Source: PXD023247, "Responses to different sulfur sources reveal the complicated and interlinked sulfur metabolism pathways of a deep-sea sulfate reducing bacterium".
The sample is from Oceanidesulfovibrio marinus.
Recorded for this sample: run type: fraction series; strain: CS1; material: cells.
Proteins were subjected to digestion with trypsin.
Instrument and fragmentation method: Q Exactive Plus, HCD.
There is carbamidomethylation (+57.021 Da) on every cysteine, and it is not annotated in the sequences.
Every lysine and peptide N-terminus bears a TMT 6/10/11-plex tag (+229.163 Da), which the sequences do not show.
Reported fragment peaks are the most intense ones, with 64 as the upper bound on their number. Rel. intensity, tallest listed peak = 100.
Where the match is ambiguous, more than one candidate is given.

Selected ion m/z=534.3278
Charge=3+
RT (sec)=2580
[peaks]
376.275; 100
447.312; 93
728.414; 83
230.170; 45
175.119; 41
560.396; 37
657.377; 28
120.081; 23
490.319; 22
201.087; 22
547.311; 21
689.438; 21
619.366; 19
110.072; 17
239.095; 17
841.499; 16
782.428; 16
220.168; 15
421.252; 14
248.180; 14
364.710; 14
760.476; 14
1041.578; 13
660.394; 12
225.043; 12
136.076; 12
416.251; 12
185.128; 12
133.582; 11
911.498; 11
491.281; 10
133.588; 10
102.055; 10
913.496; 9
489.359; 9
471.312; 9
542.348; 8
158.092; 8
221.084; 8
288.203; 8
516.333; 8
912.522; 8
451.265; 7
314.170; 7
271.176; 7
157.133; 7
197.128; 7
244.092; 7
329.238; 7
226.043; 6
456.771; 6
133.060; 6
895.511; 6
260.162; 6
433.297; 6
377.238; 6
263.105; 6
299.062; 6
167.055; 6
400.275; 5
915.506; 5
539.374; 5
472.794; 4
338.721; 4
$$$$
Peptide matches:
1. VAAAN[Deamidated]ALAELAK, very high
PTMs: deamidation on N5
Molecular formula: C66[13C]8H127N15[15N]2O21
Theoretical neutral mass: 1599.9602 Da
Mass error: +0.9 ppm
Backbone bonds with an ion: 11 of 11
Explained peaks:
376.275  y1
447.312  y2
560.396  y3
689.438  y4
760.476  y5
329.238  b1
400.275  b2
471.312  b3
542.348  b4
657.377  b5
728.414  b6
841.499  b7
1041.578  b9
895.511  b8-NH3
157.133  internal-AL-CO
185.128  internal-AL
201.087  internal-AE
314.170  internal-LAE
102.055  E immonium
230.170  intact tag